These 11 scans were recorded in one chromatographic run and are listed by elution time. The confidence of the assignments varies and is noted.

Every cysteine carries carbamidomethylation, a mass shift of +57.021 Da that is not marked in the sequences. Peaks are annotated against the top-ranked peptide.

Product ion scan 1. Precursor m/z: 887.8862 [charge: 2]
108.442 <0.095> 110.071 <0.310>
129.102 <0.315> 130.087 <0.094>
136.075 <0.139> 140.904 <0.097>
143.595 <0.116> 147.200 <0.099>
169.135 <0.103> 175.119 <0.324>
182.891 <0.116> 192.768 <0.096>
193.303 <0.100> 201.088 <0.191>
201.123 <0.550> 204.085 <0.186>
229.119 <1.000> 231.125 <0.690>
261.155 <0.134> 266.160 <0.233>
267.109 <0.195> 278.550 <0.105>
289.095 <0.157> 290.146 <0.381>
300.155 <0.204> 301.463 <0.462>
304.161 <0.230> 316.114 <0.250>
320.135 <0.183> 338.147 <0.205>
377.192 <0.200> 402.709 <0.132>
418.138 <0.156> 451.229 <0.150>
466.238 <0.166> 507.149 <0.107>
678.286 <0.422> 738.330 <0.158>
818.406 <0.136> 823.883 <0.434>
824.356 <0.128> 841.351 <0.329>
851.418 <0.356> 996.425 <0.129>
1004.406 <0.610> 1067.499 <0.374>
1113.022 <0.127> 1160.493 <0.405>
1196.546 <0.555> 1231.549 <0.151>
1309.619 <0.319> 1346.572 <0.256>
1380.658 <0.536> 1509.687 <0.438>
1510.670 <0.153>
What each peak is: 229.119 is b2, 1004.406 is y7, 201.123 is a2, 678.286 is y5, 1160.493 is y9, 841.351 is y6, 129.102 is y1-H2O, 1346.572 is y11, 316.114 is int(AED), 300.155 is b3, 418.138 is int(CQQ(deam)), 1231.549 is y10, 136.075 is immonium Y, 261.155 is y2, 130.087 is y1-NH3
Proposed sequence: VEAEDAGVYYCQQ(deam)NK [possible] / VEAEDAGVYYCQ(deam)QNK [unlikely] / VEAEDAGVYYCQQN(deam)K [unlikely]

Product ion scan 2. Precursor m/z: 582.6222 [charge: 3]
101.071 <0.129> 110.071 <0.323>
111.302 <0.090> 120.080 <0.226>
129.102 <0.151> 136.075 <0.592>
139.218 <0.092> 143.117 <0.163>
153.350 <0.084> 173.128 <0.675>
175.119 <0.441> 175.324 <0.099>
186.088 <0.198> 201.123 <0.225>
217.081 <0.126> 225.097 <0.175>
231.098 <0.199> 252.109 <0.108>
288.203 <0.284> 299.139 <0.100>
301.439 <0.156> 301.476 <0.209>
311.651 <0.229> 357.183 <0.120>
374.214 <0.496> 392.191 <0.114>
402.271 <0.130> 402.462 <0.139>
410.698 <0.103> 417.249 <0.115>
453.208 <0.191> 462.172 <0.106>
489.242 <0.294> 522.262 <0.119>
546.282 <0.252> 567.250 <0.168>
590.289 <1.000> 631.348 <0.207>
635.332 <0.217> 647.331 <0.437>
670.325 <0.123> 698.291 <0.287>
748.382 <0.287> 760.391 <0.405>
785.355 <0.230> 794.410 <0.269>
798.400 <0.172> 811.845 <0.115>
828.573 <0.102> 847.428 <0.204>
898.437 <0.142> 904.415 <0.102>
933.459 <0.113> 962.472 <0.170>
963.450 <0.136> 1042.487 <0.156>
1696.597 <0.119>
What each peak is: 175.119 is y1, 647.331 is y5, 110.071 is immonium H, 748.382 is y6, 698.291 is b6, 288.203 is y2, 546.282 is y4, 785.355 is b14++, 453.208 is b4, 567.250 is b5, 101.071 is immonium Q, 217.081 is b2, 933.459 is y8
Proposed sequence: SEVHNMLGQTTEELR with an M+2 precursor [probable]
Modifications: none
Elemental formula: C71H118N22O27S
Intensity explained: 26%

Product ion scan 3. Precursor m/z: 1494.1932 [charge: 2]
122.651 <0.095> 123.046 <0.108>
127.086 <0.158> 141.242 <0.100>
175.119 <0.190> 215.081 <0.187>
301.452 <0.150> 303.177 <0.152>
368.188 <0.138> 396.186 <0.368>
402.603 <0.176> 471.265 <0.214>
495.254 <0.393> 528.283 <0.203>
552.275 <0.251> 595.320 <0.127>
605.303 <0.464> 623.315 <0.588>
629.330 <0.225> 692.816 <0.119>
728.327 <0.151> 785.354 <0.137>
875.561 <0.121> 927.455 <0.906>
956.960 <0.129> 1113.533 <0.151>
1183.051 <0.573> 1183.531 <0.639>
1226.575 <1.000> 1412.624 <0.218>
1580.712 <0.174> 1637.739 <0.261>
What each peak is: 1226.575 is y13, 927.455 is y10, 623.315 is b8, 1183.051 is y25++, 605.303 is b8-H2O, 495.254 is b6, 396.186 is b5, 1637.739 is y18, 552.275 is b7, 629.330 is y7, 1412.624 is y15, 471.265 is y5, 528.283 is y6, 175.119 is y1, 1580.712 is y17, 127.086 is a2, 303.177 is y3, 1113.533 is y12, 368.188 is a5, 956.960 is y20++, 595.320 is a8
Proposed sequence: GPP(ox)GAVGAP(ox)GPQGFQGPAGEP(ox)GEP(ox)GQTGPAGAR [likely]

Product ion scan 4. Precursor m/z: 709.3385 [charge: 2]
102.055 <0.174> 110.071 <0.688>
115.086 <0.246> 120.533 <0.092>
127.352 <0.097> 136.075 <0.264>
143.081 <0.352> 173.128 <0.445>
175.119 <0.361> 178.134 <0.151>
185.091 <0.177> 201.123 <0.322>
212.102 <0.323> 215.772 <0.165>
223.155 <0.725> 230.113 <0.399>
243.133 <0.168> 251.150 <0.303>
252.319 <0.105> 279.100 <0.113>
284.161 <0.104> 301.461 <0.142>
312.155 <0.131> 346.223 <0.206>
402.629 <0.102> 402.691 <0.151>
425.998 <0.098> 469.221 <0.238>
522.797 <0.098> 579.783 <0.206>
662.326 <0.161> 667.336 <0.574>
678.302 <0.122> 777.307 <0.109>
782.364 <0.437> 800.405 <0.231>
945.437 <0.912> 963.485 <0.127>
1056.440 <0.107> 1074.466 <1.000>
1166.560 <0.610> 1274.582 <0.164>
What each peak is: 1074.466 is y8, 945.437 is y7, 667.336 is y5, 173.128 is int(SL-CO), 782.364 is y6, 230.113 is b3, 175.119 is y1, 143.081 is b2, 212.102 is b3-H2O, 201.123 is int(SL), 136.075 is immonium Y, 115.086 is a2, 102.055 is immonium E, 243.133 is int(LE), 1274.582 is y10
Proposed sequence: AASLEYDYETVR with an M+1 precursor [confident]
Modifications: none
Elemental formula: C62H93N15O23
Intensity explained: 52%
Protein match: Leukocyte receptor cluster member 4 (MBOAT7, A0A4X1VJQ4)

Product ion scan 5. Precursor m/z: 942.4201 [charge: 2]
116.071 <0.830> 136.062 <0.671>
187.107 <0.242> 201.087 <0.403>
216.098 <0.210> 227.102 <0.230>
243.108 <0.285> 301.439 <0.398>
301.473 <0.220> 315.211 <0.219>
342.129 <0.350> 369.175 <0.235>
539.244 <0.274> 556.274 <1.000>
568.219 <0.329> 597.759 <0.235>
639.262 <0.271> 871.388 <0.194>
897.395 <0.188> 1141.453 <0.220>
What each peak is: 556.274 is b5, 116.071 is y1, 201.087 is b2, 342.129 is int(PED), 243.108 is int(NQ), 539.244 is b5-NH3, 639.262 is int(PEDPEA), 187.107 is y2, 369.175 is int(PEAA), 227.102 is int(PE), 216.098 is int(SAG), 897.395 is b8
Proposed sequence: AELNQPEDPEAAESSAGAP with an M+1 precursor [probable]
Modifications: none
Elemental formula: C77H119N21O34
Intensity explained: 64%

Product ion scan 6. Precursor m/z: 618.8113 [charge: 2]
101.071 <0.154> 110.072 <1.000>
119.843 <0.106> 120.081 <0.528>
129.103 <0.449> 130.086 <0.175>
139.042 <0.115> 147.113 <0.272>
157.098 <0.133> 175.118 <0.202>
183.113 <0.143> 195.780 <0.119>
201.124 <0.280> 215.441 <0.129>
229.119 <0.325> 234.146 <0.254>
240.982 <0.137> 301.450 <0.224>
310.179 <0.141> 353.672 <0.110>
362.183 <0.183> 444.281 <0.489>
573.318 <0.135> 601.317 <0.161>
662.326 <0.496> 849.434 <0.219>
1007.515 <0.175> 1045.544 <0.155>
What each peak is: 120.081 is immonium F, 444.281 is y4, 129.103 is y1-H2O, 229.119 is b2, 201.124 is a2, 147.113 is y1, 234.146 is y2, 849.434 is y7, 1007.515 is y9, 130.086 is y1-NH3, 573.318 is y5
Proposed sequence: LDSAFEEPLSK with an M+1 precursor [confident]
Modifications: none
Elemental formula: C55H86N12O20
Intensity explained: 47%

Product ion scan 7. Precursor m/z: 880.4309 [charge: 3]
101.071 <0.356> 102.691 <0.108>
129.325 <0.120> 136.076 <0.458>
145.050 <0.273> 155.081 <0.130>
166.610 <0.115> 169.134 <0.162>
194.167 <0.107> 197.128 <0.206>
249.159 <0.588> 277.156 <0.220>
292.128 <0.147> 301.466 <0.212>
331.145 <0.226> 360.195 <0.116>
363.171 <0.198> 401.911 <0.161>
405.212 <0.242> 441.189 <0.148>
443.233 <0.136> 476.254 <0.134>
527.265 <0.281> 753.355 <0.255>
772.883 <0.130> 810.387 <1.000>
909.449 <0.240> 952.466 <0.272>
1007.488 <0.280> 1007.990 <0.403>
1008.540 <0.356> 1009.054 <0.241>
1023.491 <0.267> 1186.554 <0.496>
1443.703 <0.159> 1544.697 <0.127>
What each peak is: 810.387 is y7, 249.159 is a2, 1186.554 is y10, 136.076 is immonium Y, 1007.990 is y18-NH3++, 101.071 is immonium Q, 527.265 is y4, 1007.488 is y18-H2O++, 952.466 is y17++, 1023.491 is y9, 753.355 is y6, 405.212 is b3, 909.449 is y8, 331.145 is int(QAM), 277.156 is b2, 197.128 is int(PV), 169.134 is int(PV-CO), 1443.703 is y13, 292.128 is int(YQ), 476.254 is b4, 155.081 is int(GP), 772.883 is y14++
Proposed sequence: LYQAMQPVYTSGIYNVGPEHQSR with an M+1 precursor [confident]
Modifications: none
Elemental formula: C117H176N32O36S
Intensity explained: 73%

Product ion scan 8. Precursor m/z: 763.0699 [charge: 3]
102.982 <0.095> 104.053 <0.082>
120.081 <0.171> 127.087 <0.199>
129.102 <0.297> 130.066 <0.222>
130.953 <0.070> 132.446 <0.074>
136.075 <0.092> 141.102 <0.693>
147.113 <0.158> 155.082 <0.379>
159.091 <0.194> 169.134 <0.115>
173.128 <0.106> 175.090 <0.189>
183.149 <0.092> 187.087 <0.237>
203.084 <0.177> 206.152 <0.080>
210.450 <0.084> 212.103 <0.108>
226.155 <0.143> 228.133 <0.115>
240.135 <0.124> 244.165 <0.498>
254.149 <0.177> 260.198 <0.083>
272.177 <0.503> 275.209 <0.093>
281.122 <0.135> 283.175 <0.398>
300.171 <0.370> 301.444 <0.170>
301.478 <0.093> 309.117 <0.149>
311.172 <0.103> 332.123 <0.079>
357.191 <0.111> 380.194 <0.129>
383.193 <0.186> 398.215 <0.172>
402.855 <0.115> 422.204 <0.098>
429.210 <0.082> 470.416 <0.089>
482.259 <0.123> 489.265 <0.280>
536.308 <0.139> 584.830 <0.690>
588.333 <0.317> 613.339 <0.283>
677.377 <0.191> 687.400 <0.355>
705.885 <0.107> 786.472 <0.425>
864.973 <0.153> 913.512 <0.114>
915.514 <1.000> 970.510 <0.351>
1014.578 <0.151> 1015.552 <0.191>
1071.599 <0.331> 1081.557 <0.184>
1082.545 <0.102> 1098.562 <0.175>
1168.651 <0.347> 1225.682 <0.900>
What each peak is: 129.102 is y1-H2O, 1015.552 is y9, 677.377 is y12++, 175.090 is a2, 203.084 is b2, 120.081 is immonium F, 147.113 is y1, 705.885 is y13++, 275.209 is y2, 104.053 is immonium M, 332.123 is b3
Proposed sequence: MAENLGFLGPLQNQAADQIKK with an M+1 precursor [probable]
Modifications: none
Elemental formula: C100H164N28O31S
Intensity explained: 12%

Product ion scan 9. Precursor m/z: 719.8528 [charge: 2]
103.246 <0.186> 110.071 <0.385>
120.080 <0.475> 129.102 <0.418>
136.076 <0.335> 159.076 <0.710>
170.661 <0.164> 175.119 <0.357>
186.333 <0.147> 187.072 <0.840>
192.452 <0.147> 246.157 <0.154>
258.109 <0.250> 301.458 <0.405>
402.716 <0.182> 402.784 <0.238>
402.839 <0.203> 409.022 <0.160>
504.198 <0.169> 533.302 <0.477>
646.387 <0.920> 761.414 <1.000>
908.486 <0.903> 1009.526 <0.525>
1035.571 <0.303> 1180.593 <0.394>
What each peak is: 761.414 is y7, 646.387 is y6, 908.486 is y8, 187.072 is b2, 159.076 is a2, 1009.526 is y9, 533.302 is y5, 120.080 is immonium F, 1180.593 is y11, 175.119 is y1, 258.109 is b3, 246.157 is y2
Proposed sequence: DAAGNTFDLSSLAR with an M+1 precursor [confident]
Modifications: none
Elemental formula: C60H96N18O23
Intensity explained: 67%

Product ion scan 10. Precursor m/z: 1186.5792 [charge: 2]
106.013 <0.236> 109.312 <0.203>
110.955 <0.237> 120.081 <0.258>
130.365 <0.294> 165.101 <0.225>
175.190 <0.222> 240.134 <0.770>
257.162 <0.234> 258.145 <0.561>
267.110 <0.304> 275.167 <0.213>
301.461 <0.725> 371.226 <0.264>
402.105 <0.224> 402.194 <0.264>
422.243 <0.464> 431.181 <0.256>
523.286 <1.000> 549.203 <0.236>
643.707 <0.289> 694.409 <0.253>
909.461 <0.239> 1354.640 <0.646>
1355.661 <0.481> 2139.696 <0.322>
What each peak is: 523.286 is y4, 240.134 is b3-H2O, 1354.640 is y13, 258.145 is b3, 422.243 is y3, 371.226 is b4, 120.081 is immonium F, 909.461 is y8, 275.167 is y2
Proposed sequence: GSLLGCSIDITSAADSEAVTFQK with an M+2 precursor [probable]
Modifications: only the fixed ones
Elemental formula: C100H164N26O38S
Intensity explained: 47%

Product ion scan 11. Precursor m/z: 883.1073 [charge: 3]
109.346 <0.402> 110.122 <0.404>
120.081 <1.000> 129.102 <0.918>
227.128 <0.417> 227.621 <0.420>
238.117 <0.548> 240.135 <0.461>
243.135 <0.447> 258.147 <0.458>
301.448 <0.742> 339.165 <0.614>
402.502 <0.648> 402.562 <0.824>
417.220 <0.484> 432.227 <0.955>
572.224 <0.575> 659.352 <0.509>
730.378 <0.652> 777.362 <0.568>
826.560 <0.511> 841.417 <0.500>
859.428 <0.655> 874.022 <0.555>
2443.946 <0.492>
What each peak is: 859.428 is y8, 730.378 is y7, 659.352 is y6, 841.417 is y8-H2O, 417.220 is y4
Proposed sequence: PSSLLGSTMPASTSASALQEALENAGR with an M+1 precursor [unlikely]

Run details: The sample analysed here came from Sus scrofa domesticus. The digest was prepared with trypsin. The spectra come from Q Exactive HF, and fragmentation was by HCD.